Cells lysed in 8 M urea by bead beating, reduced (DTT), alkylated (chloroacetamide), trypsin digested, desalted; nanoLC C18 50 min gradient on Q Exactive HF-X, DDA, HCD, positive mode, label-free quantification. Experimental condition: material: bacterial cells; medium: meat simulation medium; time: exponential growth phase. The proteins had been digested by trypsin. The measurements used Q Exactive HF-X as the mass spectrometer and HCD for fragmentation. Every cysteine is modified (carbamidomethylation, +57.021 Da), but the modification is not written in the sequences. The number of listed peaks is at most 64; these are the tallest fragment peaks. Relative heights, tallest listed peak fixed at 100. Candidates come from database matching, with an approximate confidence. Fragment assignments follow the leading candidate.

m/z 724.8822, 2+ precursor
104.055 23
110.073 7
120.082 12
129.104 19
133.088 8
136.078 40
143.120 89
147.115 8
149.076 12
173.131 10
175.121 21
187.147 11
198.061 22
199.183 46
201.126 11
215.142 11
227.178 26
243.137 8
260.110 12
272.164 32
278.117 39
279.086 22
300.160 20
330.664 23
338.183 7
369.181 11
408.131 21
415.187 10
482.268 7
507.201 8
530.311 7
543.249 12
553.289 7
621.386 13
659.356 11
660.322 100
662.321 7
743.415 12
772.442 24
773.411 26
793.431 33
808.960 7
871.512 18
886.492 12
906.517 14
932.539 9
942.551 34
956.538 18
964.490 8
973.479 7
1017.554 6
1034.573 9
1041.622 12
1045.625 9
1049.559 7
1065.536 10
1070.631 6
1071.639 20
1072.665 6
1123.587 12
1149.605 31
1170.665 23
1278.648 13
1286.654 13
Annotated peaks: 175.121 y1 +R; 530.311 y4 +NLQ; 659.356 y5 +E; 772.442 y6 +L; 871.512 y7 +V; 942.551 y8 +A; 1041.622 y9 +V; 1170.665 y10 +E; 279.086 b2 +MM(ox); 408.131 b3 +E; 507.201 b4 +V; 104.055 imm. M
Candidates:
1) MM(ox)EVAVLENLQR, low
2) M(ox)MEVAVLENLQR, low
These differ only in where the modification sits.
Neutral mass: 1447.750 Da